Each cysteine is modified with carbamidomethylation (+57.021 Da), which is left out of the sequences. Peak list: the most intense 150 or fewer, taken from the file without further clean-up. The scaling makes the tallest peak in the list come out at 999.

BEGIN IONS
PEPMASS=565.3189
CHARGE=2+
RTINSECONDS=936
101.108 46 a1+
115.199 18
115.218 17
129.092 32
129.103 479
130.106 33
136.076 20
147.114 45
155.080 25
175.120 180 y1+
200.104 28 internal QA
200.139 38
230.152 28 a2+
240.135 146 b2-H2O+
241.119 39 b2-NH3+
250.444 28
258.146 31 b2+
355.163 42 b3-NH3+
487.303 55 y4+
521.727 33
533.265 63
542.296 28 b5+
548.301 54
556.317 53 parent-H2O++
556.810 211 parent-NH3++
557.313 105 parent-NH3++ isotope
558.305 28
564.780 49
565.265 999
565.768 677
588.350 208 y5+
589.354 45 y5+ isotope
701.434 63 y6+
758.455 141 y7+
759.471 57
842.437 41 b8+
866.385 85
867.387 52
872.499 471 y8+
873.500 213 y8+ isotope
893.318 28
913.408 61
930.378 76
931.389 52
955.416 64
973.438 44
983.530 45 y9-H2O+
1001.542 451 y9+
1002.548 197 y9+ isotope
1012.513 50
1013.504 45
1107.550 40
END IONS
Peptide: KENGITQALR, probability 99%
Molecular formula: C47H84N16O16; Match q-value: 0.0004; Taxon: Homo sapiens; Precursor neutral mass: 1128.623 Da; Order not fixed by the main ion series: Q7-A8

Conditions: Sample from Homo sapiens. Sample conditions: strain: HepG2; material: cell lysate; extract: biotinylated RNA probe streptavidin pull-down; fraction: gel band 05. Digestion: trypsin. The instrument used was Orbitrap Fusion Lumos.